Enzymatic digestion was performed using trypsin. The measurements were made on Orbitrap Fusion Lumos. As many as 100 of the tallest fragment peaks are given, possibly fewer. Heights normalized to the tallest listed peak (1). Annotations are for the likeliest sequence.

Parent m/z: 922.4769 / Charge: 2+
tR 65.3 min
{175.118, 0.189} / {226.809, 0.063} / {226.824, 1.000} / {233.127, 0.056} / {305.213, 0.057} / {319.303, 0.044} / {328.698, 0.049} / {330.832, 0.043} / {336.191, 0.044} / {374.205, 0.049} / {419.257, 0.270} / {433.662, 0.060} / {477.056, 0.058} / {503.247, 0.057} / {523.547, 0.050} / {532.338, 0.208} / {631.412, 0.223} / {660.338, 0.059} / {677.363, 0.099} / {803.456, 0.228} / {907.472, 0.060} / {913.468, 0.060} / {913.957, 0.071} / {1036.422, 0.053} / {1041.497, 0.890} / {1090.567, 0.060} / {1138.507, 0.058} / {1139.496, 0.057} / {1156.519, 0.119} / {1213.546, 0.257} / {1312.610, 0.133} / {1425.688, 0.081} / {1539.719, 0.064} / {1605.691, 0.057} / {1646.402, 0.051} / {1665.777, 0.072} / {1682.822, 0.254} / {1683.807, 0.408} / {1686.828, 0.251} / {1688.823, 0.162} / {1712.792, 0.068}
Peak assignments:
m/z 1041.497: y8
m/z 419.257: b1
m/z 1213.546: y10
m/z 803.456: b5
m/z 631.412: b3
m/z 532.338: b2
m/z 175.118: y1
m/z 1312.610: y11
m/z 1156.519: y9
m/z 677.363: y5
m/z 1425.688: y12
m/z 913.957: precursor-NH3²⁺
m/z 913.468: precursor-H2O²⁺
m/z 660.338: y5-NH3
m/z 1138.507: y9-H2O
m/z 305.213: tag ion
m/z 503.247: int PYLE
m/z 1139.496: y9-NH3
m/z 374.205: int PYL
Possible sequences:
  [TMTpro]-NLVGN[Deamidated]NYSPYLER, firm
Mods: a TMTpro tag on the N-terminus and deamidation on N5
Monoisotopic mass: 1842.9437 Da
Mass error: -2.4 ppm
Explained intensity: 51%
Bond coverage: 7 of 12
Species: Bdellovibrio bacteriovorus
Precursor neutral mass: 1842.939 Da